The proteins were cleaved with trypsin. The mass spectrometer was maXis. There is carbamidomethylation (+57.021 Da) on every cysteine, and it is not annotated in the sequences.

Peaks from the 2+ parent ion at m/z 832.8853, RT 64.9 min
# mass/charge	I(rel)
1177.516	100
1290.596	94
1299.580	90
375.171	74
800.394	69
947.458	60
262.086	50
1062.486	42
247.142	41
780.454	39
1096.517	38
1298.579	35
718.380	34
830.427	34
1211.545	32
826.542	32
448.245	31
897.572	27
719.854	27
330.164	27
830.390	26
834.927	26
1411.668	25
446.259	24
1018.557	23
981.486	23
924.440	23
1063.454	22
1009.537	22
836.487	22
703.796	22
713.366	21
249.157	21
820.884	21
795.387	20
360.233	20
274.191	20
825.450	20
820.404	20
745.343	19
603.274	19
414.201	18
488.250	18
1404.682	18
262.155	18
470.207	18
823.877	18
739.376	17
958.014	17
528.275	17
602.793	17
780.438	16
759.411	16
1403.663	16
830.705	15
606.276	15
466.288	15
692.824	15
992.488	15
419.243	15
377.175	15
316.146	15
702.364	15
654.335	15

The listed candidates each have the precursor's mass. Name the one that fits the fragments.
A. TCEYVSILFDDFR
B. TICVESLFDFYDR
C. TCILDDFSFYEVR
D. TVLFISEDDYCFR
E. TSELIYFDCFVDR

C = TCILDDFSFYEVR. Matches among the b and y ions: 2 for A, 4 for B, 12 for C, 0 for D and 0 for E.

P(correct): 0.99
Identified fragments: [(262.09, "b(2)"), (274.19, "y(2)"), (375.17, "b(3)"), (488.25, "b(4)"), (603.27, "b(5)"), (713.37, "y(5)"), (800.39, "y(6)"), (823.88, "prec-H2O²⁺"), (947.46, "y(7)"), (1062.49, "y(8)"), (1177.52, "y(9)"), (1290.60, "y(10)"), (1403.66, "y(11)")]